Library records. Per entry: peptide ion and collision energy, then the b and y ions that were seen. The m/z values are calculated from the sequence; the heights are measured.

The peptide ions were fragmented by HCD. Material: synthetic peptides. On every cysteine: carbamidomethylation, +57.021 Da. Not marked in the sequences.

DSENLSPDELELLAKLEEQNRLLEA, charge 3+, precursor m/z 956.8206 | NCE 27
-----
'203.066': 381 (b2)
'332.109': 400 (b3)
'446.152': 999 (b4)
'559.236': 941 (b5)
'646.268': 244 (b6)
'843.468': 270 (y7)
'972.511': 148 (y8)
'1101.553': 280 (y9)
'1112.097': 716 (y19²⁺)
'1212.155': 144 (y21²⁺)
'1214.638': 237 (y10)
'1413.770': 174 (y12)
-----

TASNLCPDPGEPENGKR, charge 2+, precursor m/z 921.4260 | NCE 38
-----
'173.092': 117 (b2)
'175.119': 118 (y1)
'260.124': 35 (b3)
'360.235': 18 (y3)
'374.167': 52 (b4)
'474.278': 99 (y4)
'487.251': 80 (b5)
'492.249': 34 (y9²⁺)
'700.374': 310 (y6)
'886.438': 19 (y8)
'983.490': 999 (y9)
'1098.517': 29 (y10)
'1195.570': 99 (y11)
'1355.601': 26 (y12)
-----

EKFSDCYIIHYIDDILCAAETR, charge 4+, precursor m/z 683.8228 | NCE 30
-----
'175.119': 44 (y1)
'238.627': 14 (y4²⁺)
'258.145': 28 (b2)
'274.145': 9 (y5²⁺)
'276.167': 196 (y2)
'354.161': 266 (y6²⁺)
'405.209': 214 (y3)
'405.213': 214 (b3)
'410.703': 103 (y7²⁺)
'476.246': 506 (y4)
'492.245': 10 (b4)
'547.283': 695 (y5)
'600.603': 8 (b14³⁺)
'607.272': 40 (b5)
'638.298': 22 (b15³⁺)
'638.814': 8 (y11²⁺)
'647.300': 39 (b10²⁺)
'707.314': 999 (y6)
'728.832': 59 (b11²⁺)
'729.336': 45 (b17³⁺)
'767.303': 10 (b6)
'785.374': 50 (b12²⁺)
'820.398': 146 (y7)
'842.887': 35 (b13²⁺)
'900.401': 675 (b14²⁺)
'930.366': 14 (b7)
'956.943': 301 (b15²⁺)
'1013.485': 71 (b16²⁺)
'1043.450': 18 (b8)
'1048.509': 30 (y9)
'1093.500': 6 (b17²⁺)
'1156.534': 26 (b9)
'1276.620': 5 (y11)
'1293.593': 11 (b10)
-----